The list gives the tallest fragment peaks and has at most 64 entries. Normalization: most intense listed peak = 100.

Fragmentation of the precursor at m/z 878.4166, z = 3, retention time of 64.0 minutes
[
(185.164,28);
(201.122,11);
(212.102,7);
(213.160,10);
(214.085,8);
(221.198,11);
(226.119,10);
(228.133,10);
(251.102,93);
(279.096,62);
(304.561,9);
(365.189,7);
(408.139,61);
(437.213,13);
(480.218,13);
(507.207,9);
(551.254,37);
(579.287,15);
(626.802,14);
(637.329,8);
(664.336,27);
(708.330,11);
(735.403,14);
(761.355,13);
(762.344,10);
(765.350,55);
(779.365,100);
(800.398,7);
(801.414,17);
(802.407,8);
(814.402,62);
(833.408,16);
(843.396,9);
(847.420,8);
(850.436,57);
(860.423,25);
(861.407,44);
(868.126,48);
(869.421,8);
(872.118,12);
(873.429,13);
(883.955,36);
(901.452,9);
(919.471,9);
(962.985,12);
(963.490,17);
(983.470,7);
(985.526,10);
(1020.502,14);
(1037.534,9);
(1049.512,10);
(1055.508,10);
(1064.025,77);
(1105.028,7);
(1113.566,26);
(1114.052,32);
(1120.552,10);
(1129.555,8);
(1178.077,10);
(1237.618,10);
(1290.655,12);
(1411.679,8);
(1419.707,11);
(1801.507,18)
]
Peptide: DYEVSDSAPHLEGLAEFQENVRK [high, 90%]
PTMs: none | Molecular formula: C114H173N31O41 | Calculated mass: 2632.2405 Da | Explained intensity: 37% | Cleavages seen: 11 of 22 | Taxon: Homo sapiens | Residues the ladder does not order: D1-Y2, P9-L11, G13-L14, E16-K23
Ion assignments: 251.102 a2, 279.096 b2, 408.139 b3, 437.213 internal HLEG, 507.207 b4, 637.329 y11-NH3++, 883.955 y15++, 919.471 y16++, 962.985 y17++, 963.490 y17++ 13C, 1020.502 y18++, 1049.512 y8, 1055.508 y19-NH3++, 1064.025 y19++, 1105.028 y20-NH3++, 1113.566 y20++, 1120.552 y9, 1178.077 y21++, 1290.655 y11, 1419.707 y12

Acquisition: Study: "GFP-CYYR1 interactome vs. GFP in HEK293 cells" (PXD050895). Sample organism: Homo sapiens. Protease used: trypsin. The fragmentation method was HCD, and the measurements were made on Q Exactive HF-X.